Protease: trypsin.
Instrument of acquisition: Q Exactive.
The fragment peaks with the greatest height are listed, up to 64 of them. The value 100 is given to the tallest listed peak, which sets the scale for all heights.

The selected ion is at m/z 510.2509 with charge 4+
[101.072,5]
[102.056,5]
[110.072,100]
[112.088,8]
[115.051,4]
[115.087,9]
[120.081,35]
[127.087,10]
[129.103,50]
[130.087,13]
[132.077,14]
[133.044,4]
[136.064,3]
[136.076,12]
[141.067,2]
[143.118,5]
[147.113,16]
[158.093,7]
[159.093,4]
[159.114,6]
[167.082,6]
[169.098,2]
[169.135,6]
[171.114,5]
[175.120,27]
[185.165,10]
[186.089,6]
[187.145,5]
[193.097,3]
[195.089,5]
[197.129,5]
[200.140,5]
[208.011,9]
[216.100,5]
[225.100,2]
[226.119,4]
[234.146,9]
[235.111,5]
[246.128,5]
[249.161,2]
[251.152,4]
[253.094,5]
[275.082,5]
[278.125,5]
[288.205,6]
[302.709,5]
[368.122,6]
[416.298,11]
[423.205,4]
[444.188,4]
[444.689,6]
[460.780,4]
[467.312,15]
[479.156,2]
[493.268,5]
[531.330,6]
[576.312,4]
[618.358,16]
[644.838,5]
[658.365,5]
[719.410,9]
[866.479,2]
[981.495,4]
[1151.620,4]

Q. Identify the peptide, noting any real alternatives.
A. NC(+57.02)LTNFHGLDFTSDKLR
Conf.: secure, 99%
Alternatives: none found

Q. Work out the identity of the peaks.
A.
110.07,imm(H)
112.09,imm(R-NH3)
120.08,imm(F)
133.04,imm(C(cam))
143.12,int. GL-CO
158.09,y_1-NH3
171.11,int. GL
175.12,y_1
195.09,int. HG
200.14,y_3-NH3++
216.10,int. TN
275.08,b_2
288.21,y_2
416.30,y_3
444.19,b_7++
531.33,y_4
576.31,y_10++
618.36,y_5
644.84,y_11++
719.41,y_6
866.48,y_7
981.50,y_8
1151.62,y_10

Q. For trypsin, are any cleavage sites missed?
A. It contains 1, located after K15.